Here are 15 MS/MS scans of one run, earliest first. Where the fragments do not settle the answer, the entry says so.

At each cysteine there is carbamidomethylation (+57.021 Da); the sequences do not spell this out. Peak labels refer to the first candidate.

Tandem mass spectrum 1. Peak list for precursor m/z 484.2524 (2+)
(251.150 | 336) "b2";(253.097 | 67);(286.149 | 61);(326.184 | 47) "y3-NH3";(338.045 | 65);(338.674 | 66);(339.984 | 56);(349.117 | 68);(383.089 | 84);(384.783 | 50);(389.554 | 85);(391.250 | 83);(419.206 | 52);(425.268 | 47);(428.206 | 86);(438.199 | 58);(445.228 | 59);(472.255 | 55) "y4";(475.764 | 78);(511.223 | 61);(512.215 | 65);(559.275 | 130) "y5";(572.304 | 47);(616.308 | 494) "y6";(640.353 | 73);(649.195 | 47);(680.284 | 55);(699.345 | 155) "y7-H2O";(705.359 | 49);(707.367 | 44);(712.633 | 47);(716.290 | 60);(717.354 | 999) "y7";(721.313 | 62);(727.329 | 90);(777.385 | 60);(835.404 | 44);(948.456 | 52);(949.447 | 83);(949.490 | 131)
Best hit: IHTGSEPAR
How sure: high
Mass error: +2.0 ppm
Backbone bonds with an ion: 4 of 8
Order not fixed by the main ion series: I1-H2, E6-R9

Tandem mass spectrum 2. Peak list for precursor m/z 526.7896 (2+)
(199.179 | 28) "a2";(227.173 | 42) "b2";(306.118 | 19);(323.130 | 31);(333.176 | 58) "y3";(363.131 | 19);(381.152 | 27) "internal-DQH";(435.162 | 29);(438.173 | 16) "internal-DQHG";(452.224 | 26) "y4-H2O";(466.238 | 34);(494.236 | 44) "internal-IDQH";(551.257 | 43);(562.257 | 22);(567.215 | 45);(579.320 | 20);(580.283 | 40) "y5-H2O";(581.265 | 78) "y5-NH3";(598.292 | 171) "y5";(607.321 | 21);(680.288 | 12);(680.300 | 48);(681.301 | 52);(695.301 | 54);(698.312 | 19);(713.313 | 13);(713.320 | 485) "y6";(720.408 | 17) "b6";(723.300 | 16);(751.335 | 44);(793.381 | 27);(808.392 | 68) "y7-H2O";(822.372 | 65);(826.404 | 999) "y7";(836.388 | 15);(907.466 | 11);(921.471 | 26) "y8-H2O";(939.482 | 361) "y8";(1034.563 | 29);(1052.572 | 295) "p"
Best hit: LLIDQHGEK
How sure: high
Mass error: -1.5 ppm
Backbone bonds with an ion: 5 of 8
Order not fixed by the main ion series: Q5-H6, G7-K9

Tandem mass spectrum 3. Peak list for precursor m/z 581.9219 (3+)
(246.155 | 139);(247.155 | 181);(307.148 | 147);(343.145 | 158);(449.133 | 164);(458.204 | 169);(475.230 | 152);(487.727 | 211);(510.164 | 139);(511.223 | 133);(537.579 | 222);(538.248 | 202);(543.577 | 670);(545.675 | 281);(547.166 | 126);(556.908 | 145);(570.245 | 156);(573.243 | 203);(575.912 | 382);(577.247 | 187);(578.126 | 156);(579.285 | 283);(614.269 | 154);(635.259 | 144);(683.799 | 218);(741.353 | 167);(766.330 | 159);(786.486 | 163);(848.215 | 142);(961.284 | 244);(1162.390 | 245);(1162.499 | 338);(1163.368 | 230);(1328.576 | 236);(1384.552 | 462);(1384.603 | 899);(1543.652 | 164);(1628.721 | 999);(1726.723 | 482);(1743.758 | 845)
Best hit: unknown

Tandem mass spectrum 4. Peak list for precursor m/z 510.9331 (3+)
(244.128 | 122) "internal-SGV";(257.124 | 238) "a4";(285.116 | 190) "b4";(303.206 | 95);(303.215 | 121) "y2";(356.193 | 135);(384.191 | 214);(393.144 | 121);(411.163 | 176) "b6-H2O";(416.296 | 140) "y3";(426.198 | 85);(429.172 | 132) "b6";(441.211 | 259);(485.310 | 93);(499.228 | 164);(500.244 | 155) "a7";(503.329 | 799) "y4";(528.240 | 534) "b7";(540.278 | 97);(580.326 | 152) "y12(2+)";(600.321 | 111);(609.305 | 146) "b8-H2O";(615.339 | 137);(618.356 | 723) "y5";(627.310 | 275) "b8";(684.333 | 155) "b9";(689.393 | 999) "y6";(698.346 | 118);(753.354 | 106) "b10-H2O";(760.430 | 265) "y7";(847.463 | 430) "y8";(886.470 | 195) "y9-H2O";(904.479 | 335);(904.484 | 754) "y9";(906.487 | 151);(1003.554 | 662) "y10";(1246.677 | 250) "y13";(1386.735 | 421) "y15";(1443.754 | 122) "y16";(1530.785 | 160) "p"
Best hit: SGS[Dehydrated]ASGVVGSAADSLKR
How sure: very low
Alternative assignments: S[Dehydrated]GSASGVVGSAADSLKR (very low); SGSAS[Dehydrated]GVVGSAADSLKR (very low)

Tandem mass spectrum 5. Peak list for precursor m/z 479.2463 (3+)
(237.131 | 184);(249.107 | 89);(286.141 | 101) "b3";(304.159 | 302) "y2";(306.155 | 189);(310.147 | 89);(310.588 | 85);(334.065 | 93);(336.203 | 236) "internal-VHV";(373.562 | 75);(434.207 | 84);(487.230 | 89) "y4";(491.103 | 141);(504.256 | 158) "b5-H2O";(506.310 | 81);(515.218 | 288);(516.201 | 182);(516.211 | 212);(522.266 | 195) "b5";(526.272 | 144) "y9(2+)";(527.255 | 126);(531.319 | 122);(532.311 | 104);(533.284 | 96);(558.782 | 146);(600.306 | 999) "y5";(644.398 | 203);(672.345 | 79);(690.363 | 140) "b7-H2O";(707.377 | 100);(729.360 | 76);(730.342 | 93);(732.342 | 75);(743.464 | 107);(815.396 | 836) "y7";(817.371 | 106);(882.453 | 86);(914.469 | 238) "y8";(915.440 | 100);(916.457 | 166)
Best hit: DGLVHVSQIS[Dehydrated]NER
How sure: low
Alternative assignments: DGLVHVSQISNE[Dehydrated]R (very low); DGLVHVS[Dehydrated]QISNER (very low)

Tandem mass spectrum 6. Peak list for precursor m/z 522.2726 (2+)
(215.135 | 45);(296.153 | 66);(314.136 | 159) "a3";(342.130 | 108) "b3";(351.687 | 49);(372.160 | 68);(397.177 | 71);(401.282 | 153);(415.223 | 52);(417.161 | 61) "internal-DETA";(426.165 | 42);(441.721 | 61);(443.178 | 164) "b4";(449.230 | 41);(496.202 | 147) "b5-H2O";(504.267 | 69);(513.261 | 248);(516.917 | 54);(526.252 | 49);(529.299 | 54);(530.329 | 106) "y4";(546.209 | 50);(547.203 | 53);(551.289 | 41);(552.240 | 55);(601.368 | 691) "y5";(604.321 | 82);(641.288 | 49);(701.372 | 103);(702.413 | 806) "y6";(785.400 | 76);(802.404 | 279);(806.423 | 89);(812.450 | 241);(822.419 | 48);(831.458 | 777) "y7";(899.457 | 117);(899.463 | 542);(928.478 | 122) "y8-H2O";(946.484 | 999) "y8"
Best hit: PDETAEIIR
How sure: high
Mass error: +1.1 ppm
Backbone bonds with an ion: 5 of 8
Order not fixed by the main ion series: E6-R9

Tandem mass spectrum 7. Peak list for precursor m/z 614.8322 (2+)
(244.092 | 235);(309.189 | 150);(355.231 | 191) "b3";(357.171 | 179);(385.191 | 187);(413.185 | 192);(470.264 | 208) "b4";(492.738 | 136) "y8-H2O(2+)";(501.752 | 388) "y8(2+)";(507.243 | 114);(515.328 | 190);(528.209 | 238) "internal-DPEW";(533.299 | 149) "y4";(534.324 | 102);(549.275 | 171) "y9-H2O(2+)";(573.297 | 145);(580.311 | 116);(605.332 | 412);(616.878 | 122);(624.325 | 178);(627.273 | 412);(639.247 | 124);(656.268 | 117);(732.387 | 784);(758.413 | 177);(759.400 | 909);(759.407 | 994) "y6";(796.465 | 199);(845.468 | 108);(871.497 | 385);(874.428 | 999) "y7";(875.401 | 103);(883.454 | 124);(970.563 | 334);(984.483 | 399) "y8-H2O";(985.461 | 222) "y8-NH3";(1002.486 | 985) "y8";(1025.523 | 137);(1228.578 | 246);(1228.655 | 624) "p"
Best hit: LLQDPEWVTK
How sure: medium

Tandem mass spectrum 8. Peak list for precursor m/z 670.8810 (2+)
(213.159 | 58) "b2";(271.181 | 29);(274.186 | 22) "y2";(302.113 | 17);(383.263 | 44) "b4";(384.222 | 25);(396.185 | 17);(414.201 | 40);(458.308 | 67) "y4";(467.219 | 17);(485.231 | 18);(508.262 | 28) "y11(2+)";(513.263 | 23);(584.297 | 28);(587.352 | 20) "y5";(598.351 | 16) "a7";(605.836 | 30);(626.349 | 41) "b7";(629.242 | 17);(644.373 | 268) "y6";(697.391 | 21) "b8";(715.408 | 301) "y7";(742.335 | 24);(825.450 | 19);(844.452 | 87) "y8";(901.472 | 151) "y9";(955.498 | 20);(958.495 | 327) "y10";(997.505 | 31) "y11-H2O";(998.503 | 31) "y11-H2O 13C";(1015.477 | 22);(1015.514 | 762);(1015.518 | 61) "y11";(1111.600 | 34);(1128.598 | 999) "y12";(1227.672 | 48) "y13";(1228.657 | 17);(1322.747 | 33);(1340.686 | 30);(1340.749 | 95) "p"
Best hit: IVIGGGEAGEALVR
How sure: high
Mass error: +1.1 ppm
Backbone bonds with an ion: 11 of 13
Order not fixed by the main ion series: A11-L12, V13-R14

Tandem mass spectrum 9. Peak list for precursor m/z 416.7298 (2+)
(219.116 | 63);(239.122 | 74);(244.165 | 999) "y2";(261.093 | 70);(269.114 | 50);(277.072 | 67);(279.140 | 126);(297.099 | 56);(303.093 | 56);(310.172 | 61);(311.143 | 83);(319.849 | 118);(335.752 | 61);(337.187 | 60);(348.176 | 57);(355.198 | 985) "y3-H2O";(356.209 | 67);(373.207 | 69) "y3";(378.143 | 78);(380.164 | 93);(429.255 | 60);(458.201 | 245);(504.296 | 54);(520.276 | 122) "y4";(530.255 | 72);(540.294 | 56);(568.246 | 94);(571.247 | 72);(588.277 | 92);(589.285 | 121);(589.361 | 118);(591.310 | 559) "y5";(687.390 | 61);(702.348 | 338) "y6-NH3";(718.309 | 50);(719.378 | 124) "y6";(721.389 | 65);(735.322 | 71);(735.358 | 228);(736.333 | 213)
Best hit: IQAFEPK
How sure: high
Mass error: -4.8 ppm
Backbone bonds with an ion: 5 of 6
Order not fixed by the main ion series: P6-K7

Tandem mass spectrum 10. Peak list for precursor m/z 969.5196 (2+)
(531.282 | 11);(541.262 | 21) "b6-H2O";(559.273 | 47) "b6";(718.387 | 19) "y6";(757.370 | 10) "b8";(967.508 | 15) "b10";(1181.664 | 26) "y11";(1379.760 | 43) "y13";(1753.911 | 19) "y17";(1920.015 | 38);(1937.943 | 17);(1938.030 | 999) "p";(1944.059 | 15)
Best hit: IATGSEPTPLPGVSVDNKR
How sure: fairly high
Mass error: +1.5 ppm
Backbone bonds with an ion: 5 of 18
Order not fixed by the main ion series: I1-A2, T3-E6, P7-T8, P9-L10, P11-V13, S14-R19

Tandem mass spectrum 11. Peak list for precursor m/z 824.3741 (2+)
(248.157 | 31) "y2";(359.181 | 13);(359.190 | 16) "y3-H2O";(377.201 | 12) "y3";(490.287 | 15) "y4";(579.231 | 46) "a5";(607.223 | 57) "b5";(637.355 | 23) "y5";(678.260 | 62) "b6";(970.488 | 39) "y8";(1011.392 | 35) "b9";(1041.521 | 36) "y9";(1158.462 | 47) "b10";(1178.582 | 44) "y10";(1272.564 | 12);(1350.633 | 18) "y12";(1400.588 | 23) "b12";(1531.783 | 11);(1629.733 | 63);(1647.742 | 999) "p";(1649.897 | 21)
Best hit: [Glu->pyro-Glu]-EWGDHAFGEFLETK
How sure: medium

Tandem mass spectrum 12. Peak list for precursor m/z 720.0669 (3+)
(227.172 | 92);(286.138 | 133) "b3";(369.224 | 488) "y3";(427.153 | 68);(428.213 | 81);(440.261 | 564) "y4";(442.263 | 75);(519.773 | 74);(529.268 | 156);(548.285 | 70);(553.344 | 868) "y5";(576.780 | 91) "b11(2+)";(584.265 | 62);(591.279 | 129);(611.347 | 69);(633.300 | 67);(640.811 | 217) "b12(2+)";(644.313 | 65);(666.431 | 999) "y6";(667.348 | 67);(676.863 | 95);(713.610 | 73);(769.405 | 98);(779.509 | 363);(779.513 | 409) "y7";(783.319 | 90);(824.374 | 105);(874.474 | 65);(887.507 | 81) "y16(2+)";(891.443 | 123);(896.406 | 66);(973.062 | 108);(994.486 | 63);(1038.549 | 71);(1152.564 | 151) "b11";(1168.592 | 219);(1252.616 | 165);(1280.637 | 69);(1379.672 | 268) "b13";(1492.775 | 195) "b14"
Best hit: VDAVISHN[Deamidated]SIDQVILIAPPR
How sure: medium

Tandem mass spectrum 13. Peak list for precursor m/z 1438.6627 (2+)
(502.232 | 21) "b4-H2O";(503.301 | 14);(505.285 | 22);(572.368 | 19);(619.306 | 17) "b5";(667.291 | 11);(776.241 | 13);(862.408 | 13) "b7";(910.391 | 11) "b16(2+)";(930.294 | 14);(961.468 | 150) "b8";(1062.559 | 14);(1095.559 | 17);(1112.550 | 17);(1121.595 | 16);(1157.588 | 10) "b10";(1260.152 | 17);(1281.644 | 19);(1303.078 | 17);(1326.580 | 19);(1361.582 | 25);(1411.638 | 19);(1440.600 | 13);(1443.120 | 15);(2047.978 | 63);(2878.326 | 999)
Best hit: FKDEVNEVPVGQECGMMFAGFQDIK at M+1
How sure: low

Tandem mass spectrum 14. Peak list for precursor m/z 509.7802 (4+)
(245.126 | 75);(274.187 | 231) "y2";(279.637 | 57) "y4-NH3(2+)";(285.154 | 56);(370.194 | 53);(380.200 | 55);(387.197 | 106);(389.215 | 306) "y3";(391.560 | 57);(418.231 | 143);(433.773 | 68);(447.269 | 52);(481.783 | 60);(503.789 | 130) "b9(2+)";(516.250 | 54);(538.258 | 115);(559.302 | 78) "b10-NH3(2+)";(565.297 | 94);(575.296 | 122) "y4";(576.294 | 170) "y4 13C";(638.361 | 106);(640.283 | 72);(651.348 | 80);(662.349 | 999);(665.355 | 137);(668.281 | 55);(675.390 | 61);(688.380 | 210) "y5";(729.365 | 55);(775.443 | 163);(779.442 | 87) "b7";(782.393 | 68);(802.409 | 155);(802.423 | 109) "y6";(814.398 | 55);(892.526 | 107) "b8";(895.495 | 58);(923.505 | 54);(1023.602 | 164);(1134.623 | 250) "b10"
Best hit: KATVEHLLNQVNLWDVR at M+1
How sure: fairly high
Alternative assignments: KATVEHLLNQ[Deamidated]VNLWDVR (very low)
Backbone bonds with an ion: 9 of 16
Order not fixed by the main ion series: K1-L7, V16-R17

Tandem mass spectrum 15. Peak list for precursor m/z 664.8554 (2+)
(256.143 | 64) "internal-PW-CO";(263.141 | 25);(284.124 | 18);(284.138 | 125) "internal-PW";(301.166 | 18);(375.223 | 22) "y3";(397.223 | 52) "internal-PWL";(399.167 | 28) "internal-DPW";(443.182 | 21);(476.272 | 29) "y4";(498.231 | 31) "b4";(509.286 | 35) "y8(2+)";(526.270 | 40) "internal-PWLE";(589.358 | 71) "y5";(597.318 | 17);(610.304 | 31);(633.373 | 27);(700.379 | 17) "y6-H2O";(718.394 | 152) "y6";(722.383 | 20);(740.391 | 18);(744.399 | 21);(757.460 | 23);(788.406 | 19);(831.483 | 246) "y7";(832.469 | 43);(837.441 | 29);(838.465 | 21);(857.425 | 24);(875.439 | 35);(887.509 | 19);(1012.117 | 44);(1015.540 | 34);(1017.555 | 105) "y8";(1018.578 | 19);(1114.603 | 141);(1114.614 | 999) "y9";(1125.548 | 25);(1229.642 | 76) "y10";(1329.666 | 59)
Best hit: VDPWLELTLDK
How sure: high
Mass error: -4.6 ppm
Backbone bonds with an ion: 8 of 10
Order not fixed by the main ion series: L9-K11

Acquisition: The sample was obtained from Caulobacter vibrioides NA1000. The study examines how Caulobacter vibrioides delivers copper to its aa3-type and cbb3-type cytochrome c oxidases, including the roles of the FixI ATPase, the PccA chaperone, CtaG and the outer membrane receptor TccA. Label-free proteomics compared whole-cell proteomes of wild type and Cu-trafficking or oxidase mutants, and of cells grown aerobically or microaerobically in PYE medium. Sample details: strain: NA1000; material: whole cells. The protease used was trypsin. The mass spectrometer used for acquisition was timsTOF Pro.